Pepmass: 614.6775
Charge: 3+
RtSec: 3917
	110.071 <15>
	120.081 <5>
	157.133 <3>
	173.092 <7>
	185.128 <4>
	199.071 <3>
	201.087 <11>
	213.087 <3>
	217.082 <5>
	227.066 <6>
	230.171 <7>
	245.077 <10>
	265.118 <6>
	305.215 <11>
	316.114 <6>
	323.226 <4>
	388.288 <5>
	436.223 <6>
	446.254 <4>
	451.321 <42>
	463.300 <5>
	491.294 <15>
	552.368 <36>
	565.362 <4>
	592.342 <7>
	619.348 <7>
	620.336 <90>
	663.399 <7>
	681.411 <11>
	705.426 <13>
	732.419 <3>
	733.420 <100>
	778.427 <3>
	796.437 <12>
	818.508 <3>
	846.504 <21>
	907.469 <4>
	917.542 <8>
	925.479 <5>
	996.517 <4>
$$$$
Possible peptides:
1) [+304.2071]-WEIIAEDETK[+304.2071] (confidence 99%)
Formula: C71[13C]14H134N14[15N]4O26
Monoisotopic mass: 1841.0068 Da
Error: +2.1 ppm
Explained intensity: 86%
Backbone bonds with an ion: 9 of 9
From protein: Transcription initiation factor TFIID subunit 7 (TAF7, Q15545)
Protein's organism: Homo sapiens
Observed mass: 1841.011 Da
Stretches of unproven order: none
Fragment assignments:
m/z 157.133: internal IA-28
m/z 173.092: internal AE-28
m/z 185.128: internal IA
m/z 201.087: internal AE
m/z 217.082: internal ED-28
m/z 227.066: internal ED-18
m/z 245.077: internal ED
m/z 305.215: cleaved tag
m/z 316.114: internal AED
m/z 451.321: y(1)
m/z 463.300: a(1)
m/z 491.294: b(1)
m/z 552.368: y(2)
m/z 592.342: a(2)
m/z 620.336: b(2)
m/z 663.399: y(3)-18
m/z 681.411: y(3)
m/z 705.426: a(3)
m/z 733.420: b(3)
m/z 778.427: y(4)-18
m/z 796.437: y(4)
m/z 818.508: a(4)
m/z 846.504: b(4)
m/z 907.469: y(5)-18
m/z 917.542: b(5)
m/z 925.479: y(5)
m/z 996.517: y(6)

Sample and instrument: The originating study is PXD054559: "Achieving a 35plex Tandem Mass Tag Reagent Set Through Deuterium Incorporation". Sample from Homo sapiens. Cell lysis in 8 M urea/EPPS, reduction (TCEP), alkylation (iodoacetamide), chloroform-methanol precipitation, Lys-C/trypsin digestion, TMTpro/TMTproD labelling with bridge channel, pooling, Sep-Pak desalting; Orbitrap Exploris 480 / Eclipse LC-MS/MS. Proteins were cut into peptides with trypsin. Fragmentation type: HCD.